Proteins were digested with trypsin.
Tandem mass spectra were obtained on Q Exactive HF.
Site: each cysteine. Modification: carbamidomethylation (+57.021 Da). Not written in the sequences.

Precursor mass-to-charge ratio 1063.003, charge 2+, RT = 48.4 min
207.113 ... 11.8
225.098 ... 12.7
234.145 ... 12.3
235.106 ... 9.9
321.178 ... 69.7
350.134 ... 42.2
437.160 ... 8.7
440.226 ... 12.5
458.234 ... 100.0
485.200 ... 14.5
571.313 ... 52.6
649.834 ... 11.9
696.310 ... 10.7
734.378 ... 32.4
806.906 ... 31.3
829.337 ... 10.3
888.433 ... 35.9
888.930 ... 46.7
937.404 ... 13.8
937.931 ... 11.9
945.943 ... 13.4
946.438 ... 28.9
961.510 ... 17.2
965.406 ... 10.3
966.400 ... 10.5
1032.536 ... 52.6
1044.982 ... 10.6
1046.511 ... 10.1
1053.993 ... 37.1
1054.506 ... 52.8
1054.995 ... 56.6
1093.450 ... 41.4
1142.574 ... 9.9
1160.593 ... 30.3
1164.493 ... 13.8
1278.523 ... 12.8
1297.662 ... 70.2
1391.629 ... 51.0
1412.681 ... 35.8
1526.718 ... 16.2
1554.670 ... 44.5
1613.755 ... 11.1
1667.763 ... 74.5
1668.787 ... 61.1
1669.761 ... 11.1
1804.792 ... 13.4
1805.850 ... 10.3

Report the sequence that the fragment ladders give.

From precursor m/z 1063.003 and charge 2+, the neutral mass comes to 2123.991 Da.

We read the y series from the C-terminus, starting from water plus a proton (19.018):
y2 234.145: +215.127 = possibly K + S (order not shown)
y3 321.178: +87.033 = S
y4 458.234: +137.056 = H
y5 571.313: +113.079 = L/I
y6 734.378: +163.065 = Y
y8 961.510: +227.132 = possibly A + R, or L/I + N, or Q + V (order not shown)
y9 1032.536: +71.026 = A
y10 1160.593: +128.057 = Q
y11 1297.662: +137.069 = H
y12 1412.681: +115.019 = D
Whole peptide (MH+) minus the last y ion: 712.32 = a gap, not read here

The b ions, taken from the N-terminus, build up from a proton (1.007):
b2 235.106: +234.099 = possibly A + Y, or F + S, or H + P (order not shown)
b3 350.134: +115.028 = D
b? 965.406: +615.272 = a gap, not read here
b? 1093.450: +128.044 = Q
b? 1164.493: +71.043 = A
b? 1278.523: +114.030 = N
b? 1554.670: +276.147 = possibly L/I + Y (order not shown)
b? 1667.763: +113.093 = L/I

b 350.134 plus y 1412.681 differs from the neutral mass plus two protons by 363.19 = a gap, not read here
b 1278.523 plus y 734.378 differs from the neutral mass plus two protons by 113.10 = L/I

Reading, N- to C-terminus: (234.099 Da)D(363.19 Da)DHQANLYLHS(215.127 Da) (unresolved stretches are given as masses). Any L could be I.

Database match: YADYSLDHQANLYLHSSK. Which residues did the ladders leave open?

234.099 Da is YA, whose residues add up to 234.100.
363.19 Da is YSL, whose residues add up to 363.179.
215.127 Da is SK, whose residues add up to 215.127.
The peptide's calculated mass is 2123.991 Da.

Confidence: 0.99
Peak labels: 234.145 (y2 +SK); 321.178 (y3 +S); 458.234 (y4 +H); 571.313 (y5 +L); 734.378 (y6 +Y); 961.510 (y8 +NL); 1032.536 (y9 +A); 1160.593 (y10 +Q); 1297.662 (y11 +H); 1412.681 (y12 +D); 806.906 (y14^2+ +SL); 888.433 (y15^2+ +Y); 945.943 (y16^2+ +D); 235.106 (b2 +YA); 350.134 (b3 +D); 965.406 (b8); 1093.450 (b9 +Q); 1164.493 (b10 +A); 1278.523 (b11 +N); 1391.629 (b12 +L); 696.310 (b12^2+); 1554.670 (b13 +Y); 1667.763 (b14 +L); 946.438 (b16^2+ +HS); 440.226 (y4-18); 1142.574 (y10-18); 937.931 (b16-17^2+); 207.113 (a2); 937.404 (a8); 1053.993 (precursor-18^2+); 1054.506 (precursor-17^2+); 225.098 (internal HS); 888.930 (y15^2+ iso1)